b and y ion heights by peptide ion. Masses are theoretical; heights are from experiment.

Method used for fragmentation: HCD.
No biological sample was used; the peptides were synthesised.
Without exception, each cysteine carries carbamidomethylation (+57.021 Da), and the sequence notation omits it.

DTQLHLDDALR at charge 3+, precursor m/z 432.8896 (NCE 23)
175.119 6 y(1)
217.082 30 b(2)
288.203 7 y(2)
345.140 3 b(3)
351.693 6 y(6)++
359.240 11 y(3)
420.222 45 y(7)++
474.267 15 y(4)
476.764 94 y(8)++
540.793 100 y(9)++
589.294 17 y(5)
591.317 18 y(10)++
595.283 4 b(5)
702.378 25 y(6)
839.437 9 y(7)

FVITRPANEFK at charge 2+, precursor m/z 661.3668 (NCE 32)
147.113 49 y(1)
247.144 59 b(2)
294.181 67 y(2)
360.228 5 b(3)
514.780 7 b(9)++
587.833 22 y(10)++
617.377 21 b(5)
705.357 20 y(6)
861.458 9 y(7)
899.510 20 b(8)
962.505 40 y(8)
1028.552 100 b(9)
1075.589 80 y(9)
1174.658 7 y(10)
1175.621 37 b(10)

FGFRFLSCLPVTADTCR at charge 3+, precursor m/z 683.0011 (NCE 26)
175.119 8 y(1)
436.197 7 y(3)
460.219 53 y(8)++
508.245 11 b(8)++
516.761 3 y(9)++
551.224 14 y(4)
564.787 12 b(9)++
613.313 7 b(10)++
622.261 23 y(5)
655.335 6 b(5)
713.371 3 b(12)++
723.309 69 y(6)
768.419 7 b(6)
822.377 14 y(7)
855.451 6 b(7)
919.430 100 y(8)
1015.482 27 b(8)
1128.566 53 b(9)
1324.687 3 b(11)

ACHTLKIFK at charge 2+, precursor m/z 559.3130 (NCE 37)
147.113 85 y(1)
232.075 26 b(2)
294.181 100 y(2)
356.184 6 b(6)++
369.134 39 b(3)
407.265 30 y(3)
412.726 4 b(7)++
443.779 47 y(7)++
470.182 49 b(4)
486.260 2 b(8)++
523.794 19 y(8)++
535.360 21 y(4)
583.266 32 b(5)
648.444 24 y(5)
711.361 14 b(6)
749.492 48 y(6)
824.445 15 b(7)
886.551 29 y(7)
971.513 7 b(8)

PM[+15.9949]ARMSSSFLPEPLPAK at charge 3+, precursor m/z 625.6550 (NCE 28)
147.113 7 y(1)
245.095 2 b(2)
315.203 26 y(3)
376.221 46 y(7)++
389.173 3 b(7)++
432.689 13 b(8)++
432.763 7 y(8)++
506.223 37 b(9)++
525.340 32 y(5)
562.765 19 b(10)++
611.291 3 b(11)++
654.382 5 y(6)
675.813 5 b(12)++
724.339 3 b(13)++
751.435 100 y(7)
815.935 3 y(15)++
864.370 10 b(8)
889.452 7 y(16)++
1011.439 34 b(9)
1124.523 18 b(10)

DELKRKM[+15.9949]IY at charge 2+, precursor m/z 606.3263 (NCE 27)
182.081 3 y(1)
245.077 16 b(2)
295.165 6 y(2)
358.161 3 b(3)
385.730 1 b(6)++
427.749 7 y(6)++
442.201 5 y(3)
459.247 22 b(7)++
484.292 71 y(7)++
515.789 100 b(8)++
548.813 64 y(8)++
570.296 7 y(4)
642.357 7 b(5)
726.397 15 y(5)
770.452 13 b(6)
854.492 15 y(6)
917.487 6 b(7)
967.576 9 y(7)

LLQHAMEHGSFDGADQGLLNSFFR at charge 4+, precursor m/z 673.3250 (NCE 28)
175.119 8 y(1)
227.175 7 b(2)
322.187 8 y(2)
355.234 3 b(3)
392.211 7 y(6)++
469.256 12 y(3)
492.293 3 b(4)
537.240 7 b(15)+++
556.288 29 y(4)
579.927 3 b(16)+++
598.934 17 b(17)+++
670.331 80 y(5)
683.814 10 b(12)++
712.325 21 b(13)++
712.337 21 b(20)+++
747.843 31 b(14)++
783.415 63 y(6)
805.357 36 b(15)++
869.386 13 b(16)++
896.499 7 y(7)
897.897 100 b(17)++
934.440 5 y(17)++
953.520 22 y(8)
954.439 24 b(18)++

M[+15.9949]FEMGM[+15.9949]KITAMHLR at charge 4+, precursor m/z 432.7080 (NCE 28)
175.119 69 y(1)
213.135 40 y(3)++
278.655 21 y(4)++
288.203 63 y(2)
323.860 9 y(8)+++
364.697 32 y(6)++
391.879 23 y(10)+++
421.239 31 y(7)++
425.262 100 y(3)
435.559 64 y(11)+++
478.574 13 y(12)+++
485.287 20 y(8)++
527.596 24 y(13)+++
556.302 36 y(4)
558.804 8 y(9)++
587.315 40 y(10)++
627.340 31 y(5)
652.835 37 y(11)++
717.357 17 y(12)++
728.387 27 y(6)
841.471 13 y(7)

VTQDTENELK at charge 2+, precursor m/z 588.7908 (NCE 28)
147.113 18 y(1)
201.123 44 b(2)
260.197 18 y(2)
329.182 1 b(3)
389.239 6 y(3)
444.209 5 b(4)
488.733 33 y(8)++
503.282 15 y(4)
539.257 30 y(9)++
632.325 16 y(5)
733.373 38 y(6)
848.400 100 y(7)
976.458 75 y(8)
1030.469 3 b(9)
1077.506 34 y(9)

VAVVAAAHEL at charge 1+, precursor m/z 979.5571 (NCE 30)
171.113 9 b(2)
270.181 20 b(3)
369.250 10 b(4)
398.203 100 y(3)
440.287 15 b(5)
469.241 32 y(4)
511.324 37 b(6)
540.278 23 y(5)
582.361 37 b(7)
611.315 28 y(6)
710.383 14 y(7)
719.420 48 b(8)
848.462 46 b(9)

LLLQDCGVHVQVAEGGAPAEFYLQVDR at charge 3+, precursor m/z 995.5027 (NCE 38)
175.119 69 y(1)
227.175 85 b(2)
290.146 7 y(2)
340.259 11 b(3)
389.214 9 y(3)
517.273 18 y(4)
630.357 25 y(5)
793.420 34 y(6)
861.428 8 y(16)++
899.466 32 b(8)
940.489 45 y(7)
1069.531 32 y(8)
1140.568 27 y(9)
1237.621 100 y(10)
1263.651 13 b(11)
1308.658 9 y(11)
1365.680 11 y(12)
1422.701 28 y(13)
1551.744 8 y(14)
1622.781 17 y(15)
1721.849 10 y(16)

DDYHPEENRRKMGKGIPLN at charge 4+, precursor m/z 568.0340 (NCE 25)
133.061 64 y(1)
231.061 9 b(2)
246.145 5 y(2)
343.198 13 y(3)
394.124 3 b(3)
461.938 22 y(12)+++
504.952 4 y(13)+++
531.183 17 b(4)
580.318 62 y(15)+++
626.004 26 y(16)+++
642.979 47 b(16)+++
675.330 21 b(17)+++
680.358 31 y(17)+++
713.025 100 b(18)+++
886.321 8 b(7)
963.966 3 b(16)++